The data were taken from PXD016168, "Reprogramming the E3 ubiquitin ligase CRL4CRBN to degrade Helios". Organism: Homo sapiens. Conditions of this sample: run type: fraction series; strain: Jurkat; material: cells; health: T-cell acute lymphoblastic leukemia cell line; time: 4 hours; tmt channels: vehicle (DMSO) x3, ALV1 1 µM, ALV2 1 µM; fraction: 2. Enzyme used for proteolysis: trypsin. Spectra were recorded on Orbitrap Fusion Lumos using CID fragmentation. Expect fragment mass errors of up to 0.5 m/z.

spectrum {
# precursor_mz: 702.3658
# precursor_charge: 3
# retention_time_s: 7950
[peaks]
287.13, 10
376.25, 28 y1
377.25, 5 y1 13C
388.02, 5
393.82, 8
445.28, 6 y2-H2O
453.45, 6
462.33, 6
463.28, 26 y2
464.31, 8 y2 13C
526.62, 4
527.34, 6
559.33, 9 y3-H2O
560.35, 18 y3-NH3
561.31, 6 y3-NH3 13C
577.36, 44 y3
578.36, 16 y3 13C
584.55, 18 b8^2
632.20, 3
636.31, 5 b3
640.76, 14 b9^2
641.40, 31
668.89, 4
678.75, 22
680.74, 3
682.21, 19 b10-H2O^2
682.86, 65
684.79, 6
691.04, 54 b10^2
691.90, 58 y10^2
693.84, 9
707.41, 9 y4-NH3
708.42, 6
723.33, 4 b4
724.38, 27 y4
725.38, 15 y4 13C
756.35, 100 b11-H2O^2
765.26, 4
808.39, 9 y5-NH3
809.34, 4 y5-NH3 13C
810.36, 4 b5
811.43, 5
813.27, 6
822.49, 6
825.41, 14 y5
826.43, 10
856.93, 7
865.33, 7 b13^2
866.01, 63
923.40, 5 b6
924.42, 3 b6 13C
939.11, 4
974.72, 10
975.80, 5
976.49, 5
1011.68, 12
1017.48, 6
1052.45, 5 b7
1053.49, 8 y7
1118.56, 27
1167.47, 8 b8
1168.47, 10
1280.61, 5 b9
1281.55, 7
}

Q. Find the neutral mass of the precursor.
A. Mass (neutral) 2104.076 Da, computed as (m/z − 1.00728) × 3.

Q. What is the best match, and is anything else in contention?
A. [TMT6plex]-DYQSSLEDLTFNSK[TMT6plex] (prob. 0.99)